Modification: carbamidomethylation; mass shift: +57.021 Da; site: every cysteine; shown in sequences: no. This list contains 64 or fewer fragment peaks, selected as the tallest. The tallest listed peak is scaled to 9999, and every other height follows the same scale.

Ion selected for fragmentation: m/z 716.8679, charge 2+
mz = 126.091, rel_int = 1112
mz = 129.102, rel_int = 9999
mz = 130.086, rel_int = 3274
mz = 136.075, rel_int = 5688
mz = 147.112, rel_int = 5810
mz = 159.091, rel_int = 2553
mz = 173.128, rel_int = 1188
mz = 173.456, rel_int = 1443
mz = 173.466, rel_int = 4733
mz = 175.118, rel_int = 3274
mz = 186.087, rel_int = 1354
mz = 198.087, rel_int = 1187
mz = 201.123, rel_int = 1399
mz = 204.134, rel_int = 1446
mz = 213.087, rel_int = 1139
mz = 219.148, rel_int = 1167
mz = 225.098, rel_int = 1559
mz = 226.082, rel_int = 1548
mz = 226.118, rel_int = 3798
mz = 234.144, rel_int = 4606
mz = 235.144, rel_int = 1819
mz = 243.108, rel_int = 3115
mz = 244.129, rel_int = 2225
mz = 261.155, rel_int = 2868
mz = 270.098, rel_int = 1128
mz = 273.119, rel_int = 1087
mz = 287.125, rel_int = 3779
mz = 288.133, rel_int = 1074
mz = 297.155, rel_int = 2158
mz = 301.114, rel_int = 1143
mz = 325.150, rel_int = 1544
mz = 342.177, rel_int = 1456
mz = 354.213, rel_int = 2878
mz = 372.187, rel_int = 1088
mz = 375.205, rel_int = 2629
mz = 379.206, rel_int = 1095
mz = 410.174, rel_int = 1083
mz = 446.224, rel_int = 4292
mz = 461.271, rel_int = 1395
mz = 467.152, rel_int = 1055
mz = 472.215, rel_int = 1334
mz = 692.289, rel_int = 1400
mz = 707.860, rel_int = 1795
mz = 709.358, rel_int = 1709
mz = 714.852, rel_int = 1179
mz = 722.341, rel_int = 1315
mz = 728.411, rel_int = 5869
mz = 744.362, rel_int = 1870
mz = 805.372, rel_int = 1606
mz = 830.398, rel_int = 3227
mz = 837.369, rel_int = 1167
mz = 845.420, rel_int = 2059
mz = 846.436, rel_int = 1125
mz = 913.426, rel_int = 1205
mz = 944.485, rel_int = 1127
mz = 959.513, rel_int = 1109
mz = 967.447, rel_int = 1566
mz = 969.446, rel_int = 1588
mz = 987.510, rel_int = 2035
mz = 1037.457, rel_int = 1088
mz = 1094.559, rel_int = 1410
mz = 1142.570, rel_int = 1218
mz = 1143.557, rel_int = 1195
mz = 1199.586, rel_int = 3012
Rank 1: RGEETLISTPDSK
P(correct): 90%
Not ruled out: none found
Modifications: none
Elemental formula: C59H101N17O24
Precursor error: +0.5 ppm
Share of listed intensity explained: 28%
Cleavages seen: 4 of 12
Observed mass: 1431.721 Da
Order taken from the database: R1-E4, T5-T9, P10-D11
Fragment annotation:
147.112 → y1
234.144 → y2
446.224 → y4
472.215 → b4
987.510 → b9
1199.586 → b11
129.102 → y1-H2O
130.086 → y1-NH3
944.485 → y9-NH3
959.513 → a9
707.860 → prec-H2O++

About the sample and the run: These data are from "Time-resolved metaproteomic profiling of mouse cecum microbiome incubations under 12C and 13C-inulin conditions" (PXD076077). Protein digestion was performed with trypsin. Acquired on Orbitrap Fusion with HCD.